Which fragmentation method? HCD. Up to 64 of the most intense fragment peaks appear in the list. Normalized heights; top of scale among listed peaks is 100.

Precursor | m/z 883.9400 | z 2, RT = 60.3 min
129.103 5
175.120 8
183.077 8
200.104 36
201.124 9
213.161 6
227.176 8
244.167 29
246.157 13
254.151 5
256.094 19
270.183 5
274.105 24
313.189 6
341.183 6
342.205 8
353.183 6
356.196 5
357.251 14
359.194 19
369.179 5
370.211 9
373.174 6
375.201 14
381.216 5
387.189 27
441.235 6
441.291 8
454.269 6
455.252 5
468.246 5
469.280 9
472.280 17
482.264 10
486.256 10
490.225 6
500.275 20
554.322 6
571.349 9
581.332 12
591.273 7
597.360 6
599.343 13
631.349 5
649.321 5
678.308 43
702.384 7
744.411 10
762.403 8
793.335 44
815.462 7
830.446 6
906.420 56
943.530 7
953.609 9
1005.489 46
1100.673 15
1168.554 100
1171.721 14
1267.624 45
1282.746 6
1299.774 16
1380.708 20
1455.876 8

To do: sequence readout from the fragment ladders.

With m/z 883.9400 and charge 2+, the precursor has a neutral mass of 1765.865 Da.

y-ion ladder, read starting at the C-terminus, from H2O plus a proton (19.018):
y1 175.120: +156.102 = R
y2 246.157: +71.037 = A
y3 375.201: +129.044 = E
y4 490.225: +115.024 = D
y5 591.273: +101.048 = T
y6 678.308: +87.035 = S
y7 793.335: +115.027 = D
y8 906.420: +113.085 = L/I
y9 1005.489: +99.069 = V
y10 1168.554: +163.065 = Y
y11 1267.624: +99.070 = V
y12 1380.708: +113.084 = L/I
Last y ion to whole peptide (MH+): 386.16 = a gap, not read here

With a proton (1.007) as the starting point, the b ladder from the N-terminus reads:
b 274.105: +273.098 = a gap, perhaps C(+57.02) + L/I, or S + W
b 387.189: +113.084 = L/I
b 500.275: +113.086 = L/I
b 599.343: +99.068 = V
b 762.403: +163.060 = Y

From these steps alone: [273.098 Da]LLVYVLDSTDEAR. L = Leu or Ile.

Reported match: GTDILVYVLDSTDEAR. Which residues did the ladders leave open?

Gap 273.098 -> GTD (273.096)
The peptide's calculated mass is 1765.873 Da.

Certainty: 0.90
Interpreted peaks:
175.120	y_1
213.161	int. LV
227.176	int. IL
246.157	y_2
256.094	b_3-H2O
274.105	b_3
342.205	int. DIL
359.194	a_4
369.179	b_4-H2O
375.201	y_3
387.189	b_4
472.280	a_5
482.264	b_5-H2O
490.225	y_4
500.275	b_5
571.349	a_6
581.332	b_6-H2O
591.273	y_5
599.343	b_6
678.308	y_6
762.403	b_7
793.335	y_7
906.420	y_8
1005.489	y_9
1168.554	y_10
1267.624	y_11
1380.708	y_12